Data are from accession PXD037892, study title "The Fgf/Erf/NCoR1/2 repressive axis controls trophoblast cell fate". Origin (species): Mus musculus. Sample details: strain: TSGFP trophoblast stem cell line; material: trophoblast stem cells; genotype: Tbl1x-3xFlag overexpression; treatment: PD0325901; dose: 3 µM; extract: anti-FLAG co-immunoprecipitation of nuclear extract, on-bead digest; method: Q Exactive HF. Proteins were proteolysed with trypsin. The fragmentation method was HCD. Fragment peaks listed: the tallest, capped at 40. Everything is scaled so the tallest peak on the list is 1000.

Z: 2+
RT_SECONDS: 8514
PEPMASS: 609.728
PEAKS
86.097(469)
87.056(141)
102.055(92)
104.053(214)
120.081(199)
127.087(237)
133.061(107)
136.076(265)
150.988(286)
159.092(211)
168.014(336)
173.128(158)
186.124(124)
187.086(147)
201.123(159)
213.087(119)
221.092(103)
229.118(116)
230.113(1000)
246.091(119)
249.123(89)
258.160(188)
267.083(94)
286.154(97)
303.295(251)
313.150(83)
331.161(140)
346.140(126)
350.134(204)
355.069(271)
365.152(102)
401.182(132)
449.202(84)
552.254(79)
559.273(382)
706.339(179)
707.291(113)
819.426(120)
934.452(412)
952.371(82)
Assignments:
imm. N: 87.06
imm. E: 102.06
imm. M: 104.05
imm. Y: 136.08
y1: 168.01
b2: 221.09
y2: 267.08
b3: 350.13
b4: 449.20
b6: 707.29
b8: 952.37
Putative peptide: YGEVEEMNVC[Methylthio], 99%
Calculated mass: 1217.4403 Da
From protein: Splicing factor U2AF 35 kDa subunit (U2af1, Q9D883)
Protein positions: 93-102
Measured neutral mass: 1217.441 Da
Cleavage: one end was not made by the enzyme
Order not shown by the fragments: Y1-G2, M7-N8